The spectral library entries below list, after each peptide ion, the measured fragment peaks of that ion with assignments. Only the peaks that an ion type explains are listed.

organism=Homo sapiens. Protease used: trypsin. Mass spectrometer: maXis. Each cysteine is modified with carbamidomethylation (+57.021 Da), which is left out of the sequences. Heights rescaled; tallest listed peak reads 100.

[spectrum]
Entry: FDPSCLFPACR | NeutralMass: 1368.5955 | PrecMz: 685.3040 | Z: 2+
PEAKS
503.239 <27> y4
605.273 <2> int(PSCLF)
650.307 <23> y5
676.295 <4> precursor-H2O++
720.306 <4> b6
763.391 <10> y6
923.430 <9> y7
1010.452 <4> y8
1107.503 <100> y9
Certainty: secure

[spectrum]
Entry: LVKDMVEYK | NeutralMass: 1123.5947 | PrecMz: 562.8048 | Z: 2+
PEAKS
310.179 <17> y2
392.184 <6> int(VEY)
439.227 <10> y3
766.341 <15> y6-H2O
784.355 <53> y6
815.438 <31> b7
912.448 <100> y7
1011.525 <28> y8
Certainty: secure

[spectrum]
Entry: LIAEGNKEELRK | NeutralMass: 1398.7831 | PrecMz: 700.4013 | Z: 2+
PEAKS
303.219 <1> y2
416.306 <1> y3
450.251 <1> y7-NH3++
545.339 <1> y4
587.314 <7> y10++
674.381 <2> y5
691.390 <1> precursor-H2O++
691.886 <3> precursor-NH3++
855.459 <1> b8
973.536 <4> y8
1102.591 <2> y9
1173.628 <11> y10
1286.714 <6> y11
1399.795 <100> precursor
Certainty: secure

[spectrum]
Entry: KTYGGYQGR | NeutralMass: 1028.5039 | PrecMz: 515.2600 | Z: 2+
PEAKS
360.204 <3> y3
523.263 <5> y4
580.283 <13> y5
637.308 <44> y6
670.317 <4> b6
800.368 <60> y7
883.410 <11> y8-H2O
901.414 <51> y8
1029.514 <100> precursor
Certainty: secure